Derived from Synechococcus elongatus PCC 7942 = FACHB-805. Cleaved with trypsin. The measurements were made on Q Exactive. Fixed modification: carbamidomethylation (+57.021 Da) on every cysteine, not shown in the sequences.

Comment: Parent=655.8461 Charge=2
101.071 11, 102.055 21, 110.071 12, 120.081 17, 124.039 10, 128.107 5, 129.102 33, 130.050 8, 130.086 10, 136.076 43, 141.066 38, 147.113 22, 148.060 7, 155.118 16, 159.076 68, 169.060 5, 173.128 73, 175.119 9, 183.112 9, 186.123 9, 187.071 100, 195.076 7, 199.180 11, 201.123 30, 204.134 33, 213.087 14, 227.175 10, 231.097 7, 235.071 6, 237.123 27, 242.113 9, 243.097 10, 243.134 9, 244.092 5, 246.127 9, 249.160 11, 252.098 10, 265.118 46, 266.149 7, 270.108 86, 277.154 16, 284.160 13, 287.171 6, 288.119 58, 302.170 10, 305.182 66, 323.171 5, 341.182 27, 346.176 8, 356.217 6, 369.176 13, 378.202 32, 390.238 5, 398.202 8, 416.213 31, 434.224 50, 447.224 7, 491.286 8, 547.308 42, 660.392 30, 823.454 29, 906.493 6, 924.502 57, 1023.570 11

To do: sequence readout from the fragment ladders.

For precursor m/z 655.8461 and charge 2+: neutral mass 1309.678 Da.

y fragments, read from the C-terminus, starting with one water and one proton (19.018):
y1 147.113: +128.095 = K
y2 204.134: +57.021 = G
y3 305.182: +101.048 = T
y4 434.224: +129.042 = E
y5 547.308: +113.084 = L/I
y6 660.392: +113.084 = L/I
y7 823.454: +163.062 = Y
y8 924.502: +101.048 = T
y9 1023.570: +99.068 = V
Step from the final y ion to the whole peptide (MH+): 287.11 = maybe T + W; order not shown

b-ion series, N-terminus onward, starting at 1.007 (a proton):
b? 187.071: +186.064 = maybe W, or A + D, or E + G; order not shown
b? 288.119: +101.048 = T

From these steps alone: [gap 186.064]TVTYLLETGK. L = Leu or Ile.

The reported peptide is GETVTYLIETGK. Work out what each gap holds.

- GE: calculated 186.064, observed 186.064
The whole peptide comes to 1309.677 Da, against 1309.678 measured.

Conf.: secure, 99%
Fragment annotation: 102.055 imm(E), 129.102 y1-18, 130.086 y1-17, 136.076 imm(Y), 147.113 y1, 159.076 a2, 169.060 b2-18, 173.128 int TV-28, 183.112 int TV-18, 186.123 y2-18, 187.071 b2, 199.180 int LI-28, 201.123 int TV, 204.134 y2, 213.087 int ET-18, 227.175 int LI, 231.097 int ET, 237.123 int TY-28, 243.134 int IE, 249.160 int YL-28, 265.118 int TY, 270.108 b3-18, 277.154 int YL, 284.160 int TVT-18, 287.171 y3-18, 288.119 b3, 302.170 int TVT, 305.182 y3, 356.217 int LIE, 369.176 b4-18, 378.202 int TYL, 390.238 int YLI, 416.213 y4-18, 434.224 y4, 491.286 int TYLI, 547.308 y5, 660.392 y6, 823.454 y7, 906.493 y8-18, 924.502 y8, 1023.570 y9